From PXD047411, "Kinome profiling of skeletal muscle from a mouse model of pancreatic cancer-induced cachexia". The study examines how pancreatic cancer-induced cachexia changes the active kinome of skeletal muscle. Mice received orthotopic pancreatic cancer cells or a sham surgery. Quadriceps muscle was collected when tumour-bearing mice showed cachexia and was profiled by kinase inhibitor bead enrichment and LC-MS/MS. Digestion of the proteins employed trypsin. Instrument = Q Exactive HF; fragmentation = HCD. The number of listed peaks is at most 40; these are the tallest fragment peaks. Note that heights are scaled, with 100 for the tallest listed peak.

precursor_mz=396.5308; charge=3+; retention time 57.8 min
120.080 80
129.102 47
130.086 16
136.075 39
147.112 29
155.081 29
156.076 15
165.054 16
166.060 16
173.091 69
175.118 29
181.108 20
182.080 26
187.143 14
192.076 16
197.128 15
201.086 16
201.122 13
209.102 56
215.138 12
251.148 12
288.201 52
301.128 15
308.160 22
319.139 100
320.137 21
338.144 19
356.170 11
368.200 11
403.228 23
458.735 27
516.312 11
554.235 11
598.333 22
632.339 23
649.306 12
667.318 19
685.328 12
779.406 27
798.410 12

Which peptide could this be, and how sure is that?
AEAHFSLIHY (very high, 99%)

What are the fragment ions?
| m/z | ion |
|---|---|
| 319.139 | y2 |
| 120.080 | immonium F |
| 173.091 | a2 |
| 136.075 | immonium Y |
| 779.406 | y6 |
| 458.735 | y7^2+ |
| 182.080 | y1 |
| 632.339 | y5 |
| 338.144 | int(EAH) |
| 201.086 | b2 |
| 301.128 | y2-H2O |
| 356.170 | int(AHF) |